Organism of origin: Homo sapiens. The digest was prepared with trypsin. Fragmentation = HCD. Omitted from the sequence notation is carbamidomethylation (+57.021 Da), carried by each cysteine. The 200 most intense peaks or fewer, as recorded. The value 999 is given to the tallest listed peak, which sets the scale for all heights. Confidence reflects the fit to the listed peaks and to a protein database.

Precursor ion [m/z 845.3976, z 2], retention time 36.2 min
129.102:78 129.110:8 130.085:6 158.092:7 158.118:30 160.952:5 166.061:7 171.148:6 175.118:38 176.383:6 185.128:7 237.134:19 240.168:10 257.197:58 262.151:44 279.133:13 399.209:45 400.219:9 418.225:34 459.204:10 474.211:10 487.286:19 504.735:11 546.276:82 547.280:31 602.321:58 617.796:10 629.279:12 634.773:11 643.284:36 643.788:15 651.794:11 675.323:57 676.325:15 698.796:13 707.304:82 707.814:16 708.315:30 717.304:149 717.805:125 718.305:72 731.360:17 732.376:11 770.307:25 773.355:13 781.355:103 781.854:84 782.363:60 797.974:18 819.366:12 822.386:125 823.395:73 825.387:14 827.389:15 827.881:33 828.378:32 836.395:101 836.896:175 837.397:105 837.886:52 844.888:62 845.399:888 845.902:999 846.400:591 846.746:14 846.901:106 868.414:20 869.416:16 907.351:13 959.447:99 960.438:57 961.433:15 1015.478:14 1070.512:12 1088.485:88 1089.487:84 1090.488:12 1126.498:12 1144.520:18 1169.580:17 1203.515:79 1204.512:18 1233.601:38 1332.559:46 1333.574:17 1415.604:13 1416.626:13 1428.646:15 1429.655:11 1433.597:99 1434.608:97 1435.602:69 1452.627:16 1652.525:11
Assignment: KKTEDEHFEFHSR
Confidence: high
Runners-up: none close
Molecular formula: C74H108N22O24; Intensity explained: 83%; Protein match: Targeting protein for Xklp2 (TPX2, Q9ULW0); Protein positions: 448-460; Species: Homo sapiens; Observed mass: 1688.781 Da
Ions assigned:
175.118 y1
262.151 y2
399.209 y3
546.276 y4
675.323 y5
822.386 y6
959.447 y7
1088.485 y8
1203.515 y9
1332.559 y10
1433.597 y11
717.304 y11++
781.355 y12++
257.197 b2
487.286 b4
602.321 b5
731.360 b6
868.414 b7
1015.478 b8
1144.520 b9
1428.646 b11
158.092 y1-NH3
1415.604 y11-H2O
240.168 b2-NH3
836.395 precursor-H2O++
836.896 precursor-NH3++
845.399 precursor++
547.280 y4 13C
676.325 y5 13C
717.805 y11++ 13C
718.305 y11++ 13C2
781.854 y12++ 13C
782.363 y12++ 13C2
823.395 y6 13C
837.397 precursor-NH3++ 13C
845.902 precursor++ 13C
846.400 precursor++ 13C2
846.901 precursor++ 13C3
869.416 b7 13C
1089.487 y8 13C
1090.488 y8 13C2
1204.512 y9 13C
1333.574 y10 13C
1429.655 b11 13C
1434.608 y11 13C
1435.602 y11 13C2